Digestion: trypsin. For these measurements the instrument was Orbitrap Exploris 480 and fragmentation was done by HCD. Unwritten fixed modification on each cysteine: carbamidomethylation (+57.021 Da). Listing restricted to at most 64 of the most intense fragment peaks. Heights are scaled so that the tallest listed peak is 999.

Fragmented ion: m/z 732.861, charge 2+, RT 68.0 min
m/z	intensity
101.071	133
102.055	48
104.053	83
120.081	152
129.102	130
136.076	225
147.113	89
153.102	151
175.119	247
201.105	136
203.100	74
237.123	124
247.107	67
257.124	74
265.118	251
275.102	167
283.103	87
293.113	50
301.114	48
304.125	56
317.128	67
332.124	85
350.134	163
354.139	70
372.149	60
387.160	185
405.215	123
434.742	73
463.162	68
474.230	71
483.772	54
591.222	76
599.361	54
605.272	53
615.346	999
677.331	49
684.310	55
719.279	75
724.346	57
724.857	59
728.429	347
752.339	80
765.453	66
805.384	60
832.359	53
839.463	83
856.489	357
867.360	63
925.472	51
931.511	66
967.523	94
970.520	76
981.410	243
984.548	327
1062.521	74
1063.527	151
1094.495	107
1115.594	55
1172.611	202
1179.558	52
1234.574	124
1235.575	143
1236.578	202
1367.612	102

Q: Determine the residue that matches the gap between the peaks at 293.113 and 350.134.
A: The gap is 57.021, which matches glycine (G), residue mass 57.021.

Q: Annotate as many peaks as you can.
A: immonium Q at 101.071; a1 at 102.055; immonium M at 104.053; immonium Y at 136.076; y1 at 175.119; internal QQ at 257.124; a2 at 265.118; b2-H2O at 275.102; b2 at 293.113; internal GMQ at 317.128; b3-H2O at 332.124; b3 at 350.134; b4-H2O at 463.162; y8-H2O++ at 483.772; b5-H2O at 591.222; y5 at 615.346; b6-H2O at 719.279; precursor-NH3++ at 724.346; y6 at 728.429; b7-H2O at 832.359; y7-NH3 at 839.463; y7 at 856.489; y8-NH3 at 967.523; y8 at 984.548; y9 at 1115.594; y10 at 1172.611

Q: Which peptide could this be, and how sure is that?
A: EYGMQQLPITER [0.99]

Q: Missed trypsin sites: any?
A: Zero missed sites.